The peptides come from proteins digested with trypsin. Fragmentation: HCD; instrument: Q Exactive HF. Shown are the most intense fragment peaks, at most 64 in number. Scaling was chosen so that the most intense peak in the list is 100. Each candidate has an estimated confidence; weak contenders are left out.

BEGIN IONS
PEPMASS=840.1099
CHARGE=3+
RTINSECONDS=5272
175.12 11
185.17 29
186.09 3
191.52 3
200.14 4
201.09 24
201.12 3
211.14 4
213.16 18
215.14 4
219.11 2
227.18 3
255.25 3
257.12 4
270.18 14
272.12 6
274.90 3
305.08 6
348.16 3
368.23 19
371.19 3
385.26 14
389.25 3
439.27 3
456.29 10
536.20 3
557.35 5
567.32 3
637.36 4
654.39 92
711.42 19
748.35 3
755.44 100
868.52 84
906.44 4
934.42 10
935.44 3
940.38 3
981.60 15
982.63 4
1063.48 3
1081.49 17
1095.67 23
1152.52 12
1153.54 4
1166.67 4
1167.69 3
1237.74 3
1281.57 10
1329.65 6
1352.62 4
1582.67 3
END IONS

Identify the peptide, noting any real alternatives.
VLGFSDEWFAEAANLITPTAPIR [99%]

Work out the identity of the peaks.
755.44  y7
654.39  y6
868.52  y8
185.17  a2
201.09  internal AE
1095.67  y10
368.23  y3-NH3
213.16  b2
1081.49  b9
981.60  y9
270.18  b3
385.26  y3
1152.52  b10
175.12  y1
934.42  b8
456.29  y4
1281.57  b11
272.12  internal AEA
557.35  y5
1166.67  y11
211.14  internal PI
257.12  internal AAN
215.14  internal IT
637.36  y6-NH3
906.44  a8
1352.62  b12
227.18  internal LI
1063.48  b9-H2O
348.16  internal FAE
748.35  b7
1237.74  y12
186.09  internal AN
439.27  y4-NH3
371.19  internal TPTA
219.11  internal FA

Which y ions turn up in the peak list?
y1, y3, y4, y5, y6, y7, y8, y9, y10, y11 and y12.

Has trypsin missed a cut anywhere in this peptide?
Count: 0.